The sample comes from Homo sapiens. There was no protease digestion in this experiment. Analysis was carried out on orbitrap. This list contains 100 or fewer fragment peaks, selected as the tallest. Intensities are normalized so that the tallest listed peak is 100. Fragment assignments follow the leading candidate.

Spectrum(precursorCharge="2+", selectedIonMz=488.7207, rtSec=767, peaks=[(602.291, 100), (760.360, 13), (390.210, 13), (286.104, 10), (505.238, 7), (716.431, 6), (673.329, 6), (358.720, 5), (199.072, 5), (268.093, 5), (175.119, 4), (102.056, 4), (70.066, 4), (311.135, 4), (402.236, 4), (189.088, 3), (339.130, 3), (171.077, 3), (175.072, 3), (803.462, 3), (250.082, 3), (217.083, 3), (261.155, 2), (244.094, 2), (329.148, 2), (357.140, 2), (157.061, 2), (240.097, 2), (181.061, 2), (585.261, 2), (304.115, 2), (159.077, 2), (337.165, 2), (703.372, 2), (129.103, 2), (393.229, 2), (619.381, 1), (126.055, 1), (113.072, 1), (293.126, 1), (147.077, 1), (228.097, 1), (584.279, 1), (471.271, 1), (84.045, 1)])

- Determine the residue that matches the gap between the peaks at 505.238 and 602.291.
  The match is proline (P): gap 97.053, residue mass 97.053.

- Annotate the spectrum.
  Imm-P = 70.066, Imm-E-H2O = 84.045, a1 = 102.056, int. SS-CO = 147.077, int. SS-H2O = 157.061, int. SA = 159.077, int. SS = 175.072, y1 = 175.119, a2 = 189.088, b2-H2O = 199.072, b2 = 217.083, b3-H2O = 286.104, b3 = 304.115, y6^2+ = 337.165, b4-H2O = 357.140, y3 = 390.210, y4 = 505.238, y5-H2O = 584.279, y5-NH3 = 585.261, y5 = 602.291, y6 = 673.329, y7 = 760.360

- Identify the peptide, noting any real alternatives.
  ESSAPDSQR, almost certain

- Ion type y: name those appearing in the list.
  y1, y3, y4, y5, y6 and y7.

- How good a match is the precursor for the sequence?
  +1.1 ppm, based on a calculated m/z of 488.7202.